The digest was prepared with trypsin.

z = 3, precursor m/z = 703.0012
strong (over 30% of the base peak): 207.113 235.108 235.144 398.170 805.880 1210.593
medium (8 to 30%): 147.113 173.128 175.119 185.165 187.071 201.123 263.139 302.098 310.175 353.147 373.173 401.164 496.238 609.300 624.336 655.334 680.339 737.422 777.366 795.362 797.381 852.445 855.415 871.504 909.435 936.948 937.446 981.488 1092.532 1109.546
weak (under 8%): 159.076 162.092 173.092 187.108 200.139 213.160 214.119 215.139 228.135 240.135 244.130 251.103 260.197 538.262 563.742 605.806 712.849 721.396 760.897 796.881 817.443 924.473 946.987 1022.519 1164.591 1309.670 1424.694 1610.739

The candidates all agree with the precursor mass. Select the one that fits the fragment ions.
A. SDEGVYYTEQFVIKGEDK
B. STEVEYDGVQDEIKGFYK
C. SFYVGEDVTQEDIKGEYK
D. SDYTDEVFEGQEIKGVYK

C.

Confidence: almost certain
Peak labels:
147.11  y1
310.18  y2
496.24  y4
624.34  y5
737.42  y6
852.45  y7
981.49  y8
1109.55  y9
1210.59  y10
605.81  y10^2+
1309.67  y11
655.33  y11^2+
1424.69  y12
712.85  y12^2+
777.37  y13^2+
1610.74  y14
805.88  y14^2+
855.42  y15^2+
936.95  y16^2+
235.11  b2
398.17  b3
1092.53  y9-NH3
796.88  y14-H2O^2+
797.38  b14-H2O^2+
207.11  a2
159.08  GE-CO internal
173.13  VT-CO internal
187.07  GE internal
201.12  VT internal
235.14  YV-CO internal
263.14  YV internal
302.10  GED internal
401.16  VGED internal
937.45  y16^2+ M+1
Probably co-isolated: AKEMIFTC[Carbamidomethyl]DNVDAAEAYR (3+), giving y1 175.12, b2 200.14, y4 538.26, y5 609.30, y6 680.34, y7 795.36